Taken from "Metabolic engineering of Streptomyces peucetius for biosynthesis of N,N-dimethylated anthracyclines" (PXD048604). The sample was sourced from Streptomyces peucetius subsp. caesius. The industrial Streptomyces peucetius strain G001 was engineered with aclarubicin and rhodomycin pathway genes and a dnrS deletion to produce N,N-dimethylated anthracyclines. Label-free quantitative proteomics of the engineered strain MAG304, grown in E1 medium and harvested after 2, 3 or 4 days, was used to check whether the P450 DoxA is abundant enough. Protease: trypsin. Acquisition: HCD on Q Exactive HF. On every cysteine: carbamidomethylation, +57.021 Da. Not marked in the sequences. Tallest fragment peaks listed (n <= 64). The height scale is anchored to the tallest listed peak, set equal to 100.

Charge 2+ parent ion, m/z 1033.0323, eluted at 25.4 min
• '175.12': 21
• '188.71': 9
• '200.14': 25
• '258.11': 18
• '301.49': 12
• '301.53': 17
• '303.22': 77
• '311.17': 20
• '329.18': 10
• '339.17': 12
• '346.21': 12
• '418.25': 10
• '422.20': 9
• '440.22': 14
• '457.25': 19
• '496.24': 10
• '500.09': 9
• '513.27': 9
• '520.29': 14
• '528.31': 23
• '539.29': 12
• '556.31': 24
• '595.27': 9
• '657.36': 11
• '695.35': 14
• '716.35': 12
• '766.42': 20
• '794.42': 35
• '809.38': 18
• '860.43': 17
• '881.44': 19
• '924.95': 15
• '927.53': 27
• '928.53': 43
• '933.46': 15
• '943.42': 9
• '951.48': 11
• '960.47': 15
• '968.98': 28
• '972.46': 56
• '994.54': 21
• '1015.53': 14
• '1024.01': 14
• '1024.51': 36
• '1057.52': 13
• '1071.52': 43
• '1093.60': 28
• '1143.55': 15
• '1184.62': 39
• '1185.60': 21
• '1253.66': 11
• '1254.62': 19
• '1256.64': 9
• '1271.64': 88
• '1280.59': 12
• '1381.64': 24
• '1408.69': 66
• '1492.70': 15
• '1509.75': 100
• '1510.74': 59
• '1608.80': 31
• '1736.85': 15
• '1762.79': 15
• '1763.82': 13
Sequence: AKEQVTHSLVYNYNDRK (firm, 99%)
Chemical formula: C90H141N27O29; Organism: Streptomyces peucetius; Neutral mass: 2064.050 Da
Annotation: 303.22 -> y2, 418.25 -> y3, 695.35 -> y5, 809.38 -> y6, 972.46 -> y7, 1071.52 -> y8, 1184.62 -> y9, 1271.64 -> y10, 1408.69 -> y11, 1509.75 -> y12, 1608.80 -> y13, 1736.85 -> y14, 933.46 -> y15(2+), 200.14 -> b2, 329.18 -> b3, 457.25 -> b4, 556.31 -> b5, 657.36 -> b6, 794.42 -> b7, 881.44 -> b8, 994.54 -> b9, 1093.60 -> b10, 1256.64 -> b11, 1254.62 -> y10-NH3, 1492.70 -> y12-NH3, 860.43 -> y14-NH3(2+), 924.95 -> y15-NH3(2+), 311.17 -> b3-H2O, 440.22 -> b4-NH3, 539.29 -> b5-NH3, 528.31 -> a5, 766.42 -> a7, 1024.01 -> parent-H2O(2+), 1024.51 -> parent-NH3(2+), 258.11 -> EQ internal